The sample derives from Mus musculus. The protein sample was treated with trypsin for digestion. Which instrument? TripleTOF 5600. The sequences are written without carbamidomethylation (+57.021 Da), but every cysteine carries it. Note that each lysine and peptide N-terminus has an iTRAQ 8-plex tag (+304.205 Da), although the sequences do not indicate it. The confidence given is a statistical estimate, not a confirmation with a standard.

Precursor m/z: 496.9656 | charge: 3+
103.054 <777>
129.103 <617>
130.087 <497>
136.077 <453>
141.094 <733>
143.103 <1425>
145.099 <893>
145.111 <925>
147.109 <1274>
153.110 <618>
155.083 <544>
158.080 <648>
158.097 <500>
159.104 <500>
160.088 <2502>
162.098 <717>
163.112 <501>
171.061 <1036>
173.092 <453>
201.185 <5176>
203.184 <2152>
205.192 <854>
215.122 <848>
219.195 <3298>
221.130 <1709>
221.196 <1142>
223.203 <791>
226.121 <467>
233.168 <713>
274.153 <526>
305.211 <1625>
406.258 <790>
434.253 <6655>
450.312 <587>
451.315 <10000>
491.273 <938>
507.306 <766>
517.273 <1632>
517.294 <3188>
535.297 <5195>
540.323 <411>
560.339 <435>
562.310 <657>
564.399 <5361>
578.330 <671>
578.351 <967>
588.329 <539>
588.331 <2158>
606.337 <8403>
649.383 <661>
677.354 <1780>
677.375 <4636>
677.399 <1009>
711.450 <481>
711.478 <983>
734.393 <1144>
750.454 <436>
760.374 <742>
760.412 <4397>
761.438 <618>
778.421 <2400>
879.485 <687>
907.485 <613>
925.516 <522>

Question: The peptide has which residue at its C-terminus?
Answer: That is lysine (K).

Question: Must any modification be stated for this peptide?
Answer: No modifications to list.

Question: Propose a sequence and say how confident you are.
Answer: ETAATFLK
Assignment confidence: 0.99

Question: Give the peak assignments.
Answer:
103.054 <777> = unassigned
129.103 <617> = unassigned
130.087 <497> = unassigned
136.077 <453> = unassigned
141.094 <733> = unassigned
143.103 <1425> = unassigned
145.099 <893> = unassigned
145.111 <925> = unassigned
147.109 <1274> = unassigned
153.110 <618> = unassigned
155.083 <544> = unassigned
158.080 <648> = unassigned
158.097 <500> = unassigned
159.104 <500> = unassigned
160.088 <2502> = unassigned
162.098 <717> = unassigned
163.112 <501> = unassigned
171.061 <1036> = unassigned
173.092 <453> = internal TA
201.185 <5176> = unassigned
203.184 <2152> = unassigned
205.192 <854> = unassigned
215.122 <848> = unassigned
219.195 <3298> = unassigned
221.130 <1709> = unassigned
221.196 <1142> = unassigned
223.203 <791> = unassigned
226.121 <467> = unassigned
233.168 <713> = unassigned
274.153 <526> = unassigned
305.211 <1625> = tag ion
406.258 <790> = a1
434.253 <6655> = b1
450.312 <587> = unassigned
451.315 <10000> = y1
491.273 <938> = unassigned
507.306 <766> = a2
517.273 <1632> = unassigned
517.294 <3188> = b2-H2O
535.297 <5195> = b2
540.323 <411> = unassigned
560.339 <435> = unassigned
562.310 <657> = unassigned
564.399 <5361> = y2
578.330 <671> = unassigned
578.351 <967> = unassigned
588.329 <539> = b3-H2O
588.331 <2158> = unassigned
606.337 <8403> = b3
649.383 <661> = a4
677.354 <1780> = unassigned
677.375 <4636> = b4
677.399 <1009> = unassigned
711.450 <481> = unassigned
711.478 <983> = unassigned
734.393 <1144> = unassigned
750.454 <436> = unassigned
760.374 <742> = unassigned
760.412 <4397> = b5-H2O
761.438 <618> = unassigned
778.421 <2400> = b5
879.485 <687> = unassigned
907.485 <613> = b6-H2O
925.516 <522> = unassigned

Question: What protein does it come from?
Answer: Nuclear protein localization protein 4 homolog (Nploc4, P60670), residues 24 to 31.

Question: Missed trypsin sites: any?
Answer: No missed sites.

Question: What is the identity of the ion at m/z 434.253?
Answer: mz=434.253; ion=b1; description=the first residue (E), charge 1+

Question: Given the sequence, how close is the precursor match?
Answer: The computed m/z is 496.9676; the error is therefore -4.0 ppm.